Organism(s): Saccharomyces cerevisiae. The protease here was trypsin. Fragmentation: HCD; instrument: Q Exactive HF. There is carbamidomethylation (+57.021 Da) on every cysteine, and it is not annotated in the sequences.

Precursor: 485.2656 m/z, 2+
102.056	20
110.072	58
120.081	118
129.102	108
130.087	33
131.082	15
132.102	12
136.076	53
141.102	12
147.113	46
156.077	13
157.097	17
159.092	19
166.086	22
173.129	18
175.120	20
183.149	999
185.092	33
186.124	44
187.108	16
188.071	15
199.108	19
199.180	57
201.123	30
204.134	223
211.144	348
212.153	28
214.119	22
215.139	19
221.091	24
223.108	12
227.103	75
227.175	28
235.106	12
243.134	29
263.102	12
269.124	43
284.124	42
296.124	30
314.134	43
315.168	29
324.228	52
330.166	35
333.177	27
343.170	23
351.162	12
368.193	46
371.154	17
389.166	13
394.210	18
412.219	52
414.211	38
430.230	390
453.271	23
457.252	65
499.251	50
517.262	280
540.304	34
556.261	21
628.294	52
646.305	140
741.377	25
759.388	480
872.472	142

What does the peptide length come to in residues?
Peptide length = 9 residues.

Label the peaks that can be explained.
immonium E (102.056); y1-H2O (129.102); y1-NH3 (130.087); y1 (147.113); internal SP-CO (157.097); a2 (183.149); internal SP (185.092); y2-H2O (186.124); y2-NH3 (187.108); internal PE-CO (199.108); internal IL-CO (199.180); y2 (204.134); b2 (211.144); internal LE-CO (215.139); internal PE (227.103); internal IL (227.175); internal LE (243.134); internal PEG (284.124); internal ESP-H2O (296.124); internal ESP (314.134); y3-H2O (315.168); b3 (324.228); internal LES (330.166); y3 (333.177); internal SPEG (371.154); y4-H2O (412.219); y4 (430.230); b4 (453.271); y5-H2O (499.251); y5 (517.262); b5 (540.304); y6-H2O (628.294); y6 (646.305); y7-H2O (741.377); y7 (759.388); y8 (872.472)

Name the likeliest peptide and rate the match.
* PILESPEGK (prob. 0.99)

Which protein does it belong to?
Ornithine aminotransferase (CAR2, P07991), residues 192 to 200.

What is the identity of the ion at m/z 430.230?
Peak at m/z 430.230, assigned y4: the last 4 residues (PEGK), charge 1+.

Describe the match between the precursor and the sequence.
The mass error is -1.3 ppm, as the calculated m/z is 485.2662.

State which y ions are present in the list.
y1, y2, y3, y4, y5, y6, y7 and y8.